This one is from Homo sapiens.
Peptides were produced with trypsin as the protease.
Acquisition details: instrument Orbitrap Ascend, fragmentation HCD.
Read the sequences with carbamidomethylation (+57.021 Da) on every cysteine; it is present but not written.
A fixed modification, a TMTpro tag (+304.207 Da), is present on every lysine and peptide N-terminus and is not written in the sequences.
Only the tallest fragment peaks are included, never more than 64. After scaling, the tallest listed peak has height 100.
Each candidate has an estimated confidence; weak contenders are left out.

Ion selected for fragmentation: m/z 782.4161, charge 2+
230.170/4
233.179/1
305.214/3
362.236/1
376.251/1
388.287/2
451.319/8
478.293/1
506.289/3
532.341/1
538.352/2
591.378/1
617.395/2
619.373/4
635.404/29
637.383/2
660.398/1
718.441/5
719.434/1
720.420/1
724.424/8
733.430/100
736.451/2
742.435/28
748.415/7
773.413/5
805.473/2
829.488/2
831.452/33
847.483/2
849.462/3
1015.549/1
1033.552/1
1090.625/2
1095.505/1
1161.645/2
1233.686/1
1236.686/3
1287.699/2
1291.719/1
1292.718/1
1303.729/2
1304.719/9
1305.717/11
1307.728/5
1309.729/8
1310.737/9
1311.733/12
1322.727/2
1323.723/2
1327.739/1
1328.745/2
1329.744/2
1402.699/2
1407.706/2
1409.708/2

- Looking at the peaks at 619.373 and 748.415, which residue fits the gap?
  The residue matching the gap of 129.042 is glutamate (E), residue mass 129.043.

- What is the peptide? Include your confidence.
  GGSLET(ph)PSK
Certainty: firm, 99%
Alternative assignments: none in contention

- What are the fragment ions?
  {"305.214": "cleaved tag", "362.236": "b1+", "451.319": "y1+", "478.293": "a3+", "506.289": "b3+", "538.352": "y2+", "591.378": "a4+", "617.395": "y3-H2O+", "619.373": "b4+", "635.404": "y3+", "718.441": "y4-H3PO4+", "720.420": "a5+", "733.430": "prec-H3PO4++", "748.415": "b5+", "773.413": "prec-H2O++", "831.452": "b6-H3PO4+", "847.483": "y5-H3PO4+", "1095.505": "b8-H2O+"}